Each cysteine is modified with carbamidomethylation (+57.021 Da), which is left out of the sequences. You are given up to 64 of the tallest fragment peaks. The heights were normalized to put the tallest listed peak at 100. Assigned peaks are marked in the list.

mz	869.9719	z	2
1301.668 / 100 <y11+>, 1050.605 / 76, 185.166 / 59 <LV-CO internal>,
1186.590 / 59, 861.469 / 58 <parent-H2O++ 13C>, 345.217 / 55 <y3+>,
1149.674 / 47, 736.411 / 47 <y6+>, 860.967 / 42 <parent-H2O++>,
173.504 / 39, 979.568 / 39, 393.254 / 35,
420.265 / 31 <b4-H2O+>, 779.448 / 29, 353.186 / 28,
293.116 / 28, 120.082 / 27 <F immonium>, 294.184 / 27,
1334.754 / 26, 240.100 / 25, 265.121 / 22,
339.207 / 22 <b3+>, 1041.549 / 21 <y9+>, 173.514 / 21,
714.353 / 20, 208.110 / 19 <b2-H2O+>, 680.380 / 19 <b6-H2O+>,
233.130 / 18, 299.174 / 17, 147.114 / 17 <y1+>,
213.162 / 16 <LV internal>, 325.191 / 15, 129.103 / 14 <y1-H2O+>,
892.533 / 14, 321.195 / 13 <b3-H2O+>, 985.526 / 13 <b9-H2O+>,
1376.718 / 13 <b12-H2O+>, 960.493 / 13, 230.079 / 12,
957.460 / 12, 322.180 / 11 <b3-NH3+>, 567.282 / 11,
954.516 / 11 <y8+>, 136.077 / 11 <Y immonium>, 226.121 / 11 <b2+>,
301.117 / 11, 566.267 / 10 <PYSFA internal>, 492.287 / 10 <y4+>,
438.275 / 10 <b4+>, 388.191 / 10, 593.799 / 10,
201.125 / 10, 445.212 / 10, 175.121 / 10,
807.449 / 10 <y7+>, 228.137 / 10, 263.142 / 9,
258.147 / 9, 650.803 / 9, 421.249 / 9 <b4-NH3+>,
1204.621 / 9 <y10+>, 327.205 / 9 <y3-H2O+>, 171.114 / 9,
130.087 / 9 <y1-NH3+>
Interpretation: QPLVPYSFAPFFPTK
How sure: 0.99
PTMs: none | Mass error: +9.3 ppm | Intensity explained: 49% | Bond coverage: 11 of 14 | Species: Saccharomyces cerevisiae | Precursor neutral mass: 1737.929 Da | Stretches of unproven order: Q1-P2, P10-F11, P13-T14
Apparently also in the isolation window: EYLGQVASIVATIGYR, charge 2, m/z 870.48; its peaks: 175.121 y1+ | 293.116 b2+ | 779.448 y7+ | 892.533 y8+ | 979.568 y9+ | 1050.605 y10+ | 1149.674 y11+ | 1334.754 y13+

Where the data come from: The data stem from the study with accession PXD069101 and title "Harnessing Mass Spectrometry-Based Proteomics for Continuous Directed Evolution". The sample was prepared from Saccharomyces cerevisiae. Conditions of this sample: method: nano C18 LC, Orbitrap Fusion DDA, label-free. Proteins were digested with trypsin. Fragmentation: HCD.